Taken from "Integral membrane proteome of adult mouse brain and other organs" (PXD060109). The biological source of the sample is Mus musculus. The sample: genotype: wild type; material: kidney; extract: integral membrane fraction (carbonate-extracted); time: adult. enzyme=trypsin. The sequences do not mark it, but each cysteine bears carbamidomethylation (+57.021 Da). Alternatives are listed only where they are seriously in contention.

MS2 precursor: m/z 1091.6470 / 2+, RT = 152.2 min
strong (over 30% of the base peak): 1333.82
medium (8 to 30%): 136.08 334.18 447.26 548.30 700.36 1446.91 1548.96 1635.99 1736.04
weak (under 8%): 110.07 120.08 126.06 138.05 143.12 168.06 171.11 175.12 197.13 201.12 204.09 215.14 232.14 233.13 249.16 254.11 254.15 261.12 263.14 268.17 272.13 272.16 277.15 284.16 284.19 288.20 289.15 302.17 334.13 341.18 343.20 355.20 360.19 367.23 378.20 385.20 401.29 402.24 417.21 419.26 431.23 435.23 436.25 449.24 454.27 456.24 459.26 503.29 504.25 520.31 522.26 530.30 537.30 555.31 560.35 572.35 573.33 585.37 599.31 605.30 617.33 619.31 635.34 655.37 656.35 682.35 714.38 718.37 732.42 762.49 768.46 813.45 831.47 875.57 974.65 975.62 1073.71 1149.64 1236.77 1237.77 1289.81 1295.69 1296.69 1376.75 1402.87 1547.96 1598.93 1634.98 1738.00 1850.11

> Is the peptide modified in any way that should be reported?
None to report.

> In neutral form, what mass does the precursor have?
It is 2181.279 Da, since (m/z − 1.00728) × 2 gives that value.

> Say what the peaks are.
175.12 is y1 +R; 288.20 is y2 +I; 401.29 is y3 +L; 762.49 is y6 +TIF; 875.57 is y7 +L; 974.65 is y8 +V; 1073.71 is y9 +V; 1236.77 is y10 +Y; 1333.82 is y11 +P; 1446.91 is y12 +L; 1547.96 is y13 +T; 1634.98 is y14 +S; 1736.04 is y15 +T; 171.11 is b2 +AV; 334.18 is b3 +Y; 447.26 is b4 +I; 635.34 is b6 +TS; 530.30 is b5-H2O; 617.33 is b6-H2O; 718.37 is b7-H2O; 831.47 is b8-H2O; 143.12 is a2; 419.26 is a4; 197.13 is internal IT-H2O; 215.14 is internal IT; 233.13 is internal PY-CO; 249.16 is internal YI-CO; 261.12 is internal PY; 263.14 is internal VY; 277.15 is internal YI; 360.19 is internal PYV; 378.20 is internal YIT; 459.26 is internal PYVV; 120.08 is F immonium; 136.08 is Y immonium; 1237.77 is y10 M+1; 1548.96 is y13 M+1; 1635.99 is y14 M+1

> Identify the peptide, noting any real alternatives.
AVYITSTLPYVVLTIFLIR (prob. 0.99)

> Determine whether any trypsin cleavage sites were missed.
No, none.

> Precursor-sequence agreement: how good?
Error -0.9 ppm vs. calculated m/z 1091.6479.